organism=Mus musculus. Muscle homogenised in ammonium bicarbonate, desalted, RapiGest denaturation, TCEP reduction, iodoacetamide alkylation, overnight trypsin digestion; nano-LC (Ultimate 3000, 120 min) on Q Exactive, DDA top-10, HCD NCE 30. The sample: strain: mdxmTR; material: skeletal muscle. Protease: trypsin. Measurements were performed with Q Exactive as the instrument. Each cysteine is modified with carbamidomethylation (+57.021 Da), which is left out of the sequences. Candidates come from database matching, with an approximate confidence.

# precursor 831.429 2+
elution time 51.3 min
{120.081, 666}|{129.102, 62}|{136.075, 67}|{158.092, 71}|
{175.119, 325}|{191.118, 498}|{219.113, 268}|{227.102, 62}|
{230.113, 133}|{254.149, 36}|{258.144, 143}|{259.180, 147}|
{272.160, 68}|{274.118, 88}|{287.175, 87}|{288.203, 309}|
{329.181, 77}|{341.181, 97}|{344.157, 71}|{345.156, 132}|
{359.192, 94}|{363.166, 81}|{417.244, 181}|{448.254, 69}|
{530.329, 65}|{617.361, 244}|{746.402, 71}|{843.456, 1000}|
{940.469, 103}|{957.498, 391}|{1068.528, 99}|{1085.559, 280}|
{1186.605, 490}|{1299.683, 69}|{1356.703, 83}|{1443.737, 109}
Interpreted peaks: 120.081 immonium F, 158.092 y(1)-NH3, 175.119 y(1), 191.118 a(2), 219.113 b(2), 227.102 int PE, 230.113 int TQ, 254.149 int GLT-H2O, 258.144 int SGL, 272.160 int GLT, 288.203 y(2), 344.157 int TQN, 345.156 b(4)-H2O, 359.192 int SGLT, 363.166 b(4), 417.244 y(3), 530.329 y(4), 617.361 y(5), 746.402 y(6), 843.456 y(7), 940.469 y(8)-NH3, 957.498 y(8), 1068.528 y(9)-NH3, 1085.559 y(9), 1186.605 y(10), 1299.683 y(11), 1356.703 y(12), 1443.737 y(13)
Hits: {"AFSGLTQNPESIELR": 0.99}
Modifications: none | Molecular formula: C72H116N20O25 | Backbone bonds with an ion: 13 of 14 | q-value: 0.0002 | Source protein: Thrombospondin-4 (Thbs4, Q9Z1T2) | Position in protein: 161-175 | Species: Mus musculus | Stretches of unproven order: A1-F2